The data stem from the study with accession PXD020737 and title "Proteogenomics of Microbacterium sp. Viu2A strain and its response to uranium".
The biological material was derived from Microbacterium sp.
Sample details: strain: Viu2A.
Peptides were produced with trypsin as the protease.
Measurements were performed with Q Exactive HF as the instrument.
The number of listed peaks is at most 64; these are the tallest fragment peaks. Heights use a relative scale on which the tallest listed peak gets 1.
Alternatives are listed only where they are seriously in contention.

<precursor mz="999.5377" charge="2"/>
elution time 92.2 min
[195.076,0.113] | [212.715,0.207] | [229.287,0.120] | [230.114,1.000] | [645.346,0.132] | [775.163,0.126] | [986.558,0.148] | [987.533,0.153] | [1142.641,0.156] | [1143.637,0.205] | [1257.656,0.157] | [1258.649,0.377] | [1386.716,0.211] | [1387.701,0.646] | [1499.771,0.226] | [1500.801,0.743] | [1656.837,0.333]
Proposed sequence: TQIGVLEDGVLVEHYVAR (prob. 90%)
Molecular formula: C89H144N24O28
Mass error: +1.3 ppm
Share of listed intensity explained: 44%
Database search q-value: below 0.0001
Residues the ladder does not order: T1-Q2, I3-V5, G9-V10, L11-E13, H14-R18
Matched peaks:
  230.114 b_2
  645.346 y_5
  986.558 y_8
  1142.641 y_10
  1143.637 y_10+i
  1257.656 y_11
  1386.716 y_12
  1499.771 y_13